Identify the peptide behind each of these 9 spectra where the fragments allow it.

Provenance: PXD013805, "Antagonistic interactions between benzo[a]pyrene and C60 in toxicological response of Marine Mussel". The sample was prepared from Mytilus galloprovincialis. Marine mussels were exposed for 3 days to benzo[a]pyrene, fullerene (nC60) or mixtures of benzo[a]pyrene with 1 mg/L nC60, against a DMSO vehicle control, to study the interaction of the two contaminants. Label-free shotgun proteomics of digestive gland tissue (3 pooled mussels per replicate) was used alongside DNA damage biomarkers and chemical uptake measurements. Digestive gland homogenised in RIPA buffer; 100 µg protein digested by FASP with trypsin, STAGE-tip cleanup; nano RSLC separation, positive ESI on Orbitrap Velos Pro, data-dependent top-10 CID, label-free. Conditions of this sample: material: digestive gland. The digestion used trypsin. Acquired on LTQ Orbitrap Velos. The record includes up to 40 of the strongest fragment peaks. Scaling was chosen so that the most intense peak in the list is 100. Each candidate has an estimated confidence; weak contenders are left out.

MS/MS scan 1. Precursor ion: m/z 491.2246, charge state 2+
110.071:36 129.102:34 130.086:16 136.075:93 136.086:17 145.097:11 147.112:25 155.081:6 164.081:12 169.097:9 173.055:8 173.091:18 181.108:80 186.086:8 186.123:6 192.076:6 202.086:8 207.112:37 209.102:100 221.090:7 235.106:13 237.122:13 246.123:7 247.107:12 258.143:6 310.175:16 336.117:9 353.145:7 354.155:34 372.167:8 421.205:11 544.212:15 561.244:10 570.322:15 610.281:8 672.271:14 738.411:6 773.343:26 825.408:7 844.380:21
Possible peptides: {"HAYGDQYK": 0.99}
Matched intensity: 77%
Fragment ions: H immonium 110.071, y(1)-H2O 129.102, y(1)-NH3 130.086, Y immonium 136.075, y(1) 147.112, int. GD 173.055, a(2) 181.108, int. AY-CO 207.112, b(2) 209.102, int. YG 221.090, int. AY 235.106, y(2) 310.175, int. YGD 336.117, b(3)-H2O 354.155, b(3) 372.167, y(3)-NH3 421.205, b(5) 544.212, y(5) 610.281, b(6) 672.271, y(6) 773.343, y(7) 844.380

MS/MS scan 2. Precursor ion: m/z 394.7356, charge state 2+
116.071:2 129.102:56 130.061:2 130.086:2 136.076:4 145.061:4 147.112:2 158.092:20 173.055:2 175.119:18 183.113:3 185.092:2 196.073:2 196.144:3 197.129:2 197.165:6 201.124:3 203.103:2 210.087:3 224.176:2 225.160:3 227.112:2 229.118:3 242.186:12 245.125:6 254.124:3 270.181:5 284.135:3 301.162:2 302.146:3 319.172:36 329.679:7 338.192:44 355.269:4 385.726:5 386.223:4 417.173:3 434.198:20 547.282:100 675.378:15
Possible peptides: {"IKLDGSR": 0.99}
Matched intensity: 76%
Fragment ions: int. GS 145.061, y(1)-NH3 158.092, int. DG 173.055, y(1) 175.119, int. LD-CO 201.124, b(2)-H2O 224.176, b(2)-NH3 225.160, int. LD 229.118, b(2) 242.186, y(2)-NH3 245.125, y(3)-H2O 301.162, y(3)-NH3 302.146, y(3) 319.172, y(6)-NH3++ 329.679, y(6)++ 338.192, b(3) 355.269, precursor-H2O++ 385.726, precursor-NH3++ 386.223, y(4)-NH3 417.173, y(4) 434.198, y(5) 547.282, y(6) 675.378

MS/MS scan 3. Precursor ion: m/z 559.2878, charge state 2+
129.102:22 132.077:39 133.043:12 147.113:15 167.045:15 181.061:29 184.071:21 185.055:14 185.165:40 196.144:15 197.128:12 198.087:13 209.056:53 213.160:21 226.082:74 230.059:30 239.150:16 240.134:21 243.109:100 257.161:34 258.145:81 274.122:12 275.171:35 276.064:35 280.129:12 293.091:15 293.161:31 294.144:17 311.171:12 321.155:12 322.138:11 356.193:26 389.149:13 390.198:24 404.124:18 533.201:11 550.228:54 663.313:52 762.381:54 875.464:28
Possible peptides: {"NQIVIC(cam)DQK": 0.99}
Matched intensity: 66%
Fragment ions: y(1)-H2O 129.102, C(cam) immonium 133.043, y(1) 147.113, int. IV-CO 185.165, int. IV 213.160, b(2)-NH3 226.082, b(2) 243.109, y(2)-H2O 257.161, y(2)-NH3 258.145, int. IC(cam) 274.122, y(2) 275.171, int. C(cam)D 276.064, b(3) 356.193, int. IC(cam)D 389.149, y(3) 390.198, int. C(cam)DQ 404.124, y(4)-NH3 533.201, y(4) 550.228, y(5) 663.313, y(6) 762.381, y(7) 875.464

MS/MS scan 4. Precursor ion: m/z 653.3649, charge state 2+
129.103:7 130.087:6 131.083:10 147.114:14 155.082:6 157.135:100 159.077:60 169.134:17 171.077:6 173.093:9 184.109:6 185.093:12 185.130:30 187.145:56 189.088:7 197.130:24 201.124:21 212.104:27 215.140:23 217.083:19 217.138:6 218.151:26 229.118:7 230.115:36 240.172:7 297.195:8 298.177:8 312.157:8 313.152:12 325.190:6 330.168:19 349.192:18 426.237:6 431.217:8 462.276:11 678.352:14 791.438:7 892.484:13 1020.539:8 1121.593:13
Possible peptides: {"AITGATLTDIMAK": 0.99}
Matched intensity: 87%
Fragment ions: y(1)-H2O 129.103, y(1)-NH3 130.087, int. TG-CO 131.083, y(1) 147.114, int. AT-H2O 155.082, a(2) 157.135, int. TG 159.077, int. AT 173.093, b(2) 185.130, int. IT-CO 187.145, int. TD-CO 189.088, int. IT-H2O 197.130, y(2)-NH3 201.124, int. TGA-H2O 212.104, int. IT 215.140, int. TD 217.083, y(2) 218.151, int. DI 229.118, int. TGA 230.115, int. LTD-H2O 312.157, b(4)-H2O 325.190, int. LTD 330.168, y(3) 349.192, int. TLTD 431.217, y(4) 462.276, y(6) 678.352, y(7) 791.438, y(8) 892.484, y(10) 1020.539, y(11) 1121.593

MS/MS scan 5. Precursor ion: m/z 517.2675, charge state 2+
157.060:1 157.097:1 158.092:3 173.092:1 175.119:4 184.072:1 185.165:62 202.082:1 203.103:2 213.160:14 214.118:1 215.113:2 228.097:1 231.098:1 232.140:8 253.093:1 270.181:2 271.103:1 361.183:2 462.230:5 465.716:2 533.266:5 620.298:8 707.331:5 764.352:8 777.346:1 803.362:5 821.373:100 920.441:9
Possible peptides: {"LVGGSSATEGR": 0.99}
Matched intensity: 97%
Fragment ions: int. VG 157.097, y(1)-NH3 158.092, int. AT 173.092, y(1) 175.119, int. GGS-H2O 184.072, a(2) 185.165, int. GGS 202.082, int. TE-CO 203.103, b(2) 213.160, int. VGG 214.118, y(2)-NH3 215.113, int. TE 231.098, y(2) 232.140, b(3) 270.181, y(3) 361.183, y(4) 462.230, y(5) 533.266, y(6) 620.298, y(7) 707.331, y(8) 764.352, y(9)-H2O 803.362, y(9) 821.373, y(10) 920.441

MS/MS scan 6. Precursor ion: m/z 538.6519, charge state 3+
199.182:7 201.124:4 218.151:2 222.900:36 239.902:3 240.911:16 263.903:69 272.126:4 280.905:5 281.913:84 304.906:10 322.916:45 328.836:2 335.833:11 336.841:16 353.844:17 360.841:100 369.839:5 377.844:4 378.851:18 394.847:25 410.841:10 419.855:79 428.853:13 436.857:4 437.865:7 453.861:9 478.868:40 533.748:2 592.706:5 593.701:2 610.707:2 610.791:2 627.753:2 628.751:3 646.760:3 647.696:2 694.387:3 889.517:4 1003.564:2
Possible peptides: {"IIGVDINPDKFAIAK": 0.90}
Matched intensity: 3%
Fragment ions: a(2) 199.182, y(2)-NH3 201.124, y(2) 218.151, y(13)++ 694.387, y(8) 889.517, y(9) 1003.564

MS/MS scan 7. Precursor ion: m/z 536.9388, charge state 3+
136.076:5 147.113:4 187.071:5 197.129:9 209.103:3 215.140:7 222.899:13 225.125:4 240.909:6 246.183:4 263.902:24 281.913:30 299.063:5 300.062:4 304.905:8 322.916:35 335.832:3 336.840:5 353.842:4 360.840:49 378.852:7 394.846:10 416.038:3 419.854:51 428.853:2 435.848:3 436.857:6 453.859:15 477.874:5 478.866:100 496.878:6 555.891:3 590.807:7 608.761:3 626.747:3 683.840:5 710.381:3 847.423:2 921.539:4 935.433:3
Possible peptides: {"ELGEYGLHAYTEVK": 0.90}
Matched intensity: 9%
Fragment ions: Y immonium 136.076, y(1) 147.113, a(2) 215.140, b(2)-H2O 225.125, y(2) 246.183, y(10)++ 590.807, y(12)++ 683.840, y(6) 710.381, y(7) 847.423

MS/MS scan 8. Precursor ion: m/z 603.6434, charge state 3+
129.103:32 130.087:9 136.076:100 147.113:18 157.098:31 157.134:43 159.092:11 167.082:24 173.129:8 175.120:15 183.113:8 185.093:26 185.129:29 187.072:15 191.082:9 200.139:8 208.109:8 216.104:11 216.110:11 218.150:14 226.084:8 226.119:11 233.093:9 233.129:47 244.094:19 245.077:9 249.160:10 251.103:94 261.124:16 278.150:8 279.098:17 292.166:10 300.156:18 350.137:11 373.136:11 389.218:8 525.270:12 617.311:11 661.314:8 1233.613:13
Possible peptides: {"LADYIPSPYKNEEAAK": 0.90}
Matched intensity: 44%
Fragment ions: y(1)-H2O 129.103, y(1)-NH3 130.087, Y immonium 136.076, y(1) 147.113, a(2) 157.134, b(2) 185.129, y(2)-H2O 200.139, y(2) 218.150, b(3) 300.156, int. ADY 350.137, int. NEE 373.136, int. PYK 389.218, y(9)++ 525.270, y(11)++ 617.311, y(6) 661.314, y(11) 1233.613

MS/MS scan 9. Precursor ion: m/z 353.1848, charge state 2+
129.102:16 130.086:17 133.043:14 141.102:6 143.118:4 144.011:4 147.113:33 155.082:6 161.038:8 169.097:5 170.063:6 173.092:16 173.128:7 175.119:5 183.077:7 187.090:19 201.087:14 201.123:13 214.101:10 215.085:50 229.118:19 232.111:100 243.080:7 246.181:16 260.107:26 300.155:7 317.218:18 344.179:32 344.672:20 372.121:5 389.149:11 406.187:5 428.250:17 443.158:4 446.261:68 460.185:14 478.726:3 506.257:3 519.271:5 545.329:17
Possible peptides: {"AMGEAVK": 0.80}
Fragment ions: y(1)-H2O 129.102, y(1)-NH3 130.086, y(1) 147.113, int. EA-CO 173.092, int. EA-H2O 183.077, int. EA 201.087, a(3) 232.111, y(2) 246.181, b(3) 260.107, int. EAV 300.155, y(3) 317.218, precursor-H2O++ 344.179, precursor-NH3++ 344.672, b(4) 389.149, y(4)-H2O 428.250, y(4) 446.261, b(5) 460.185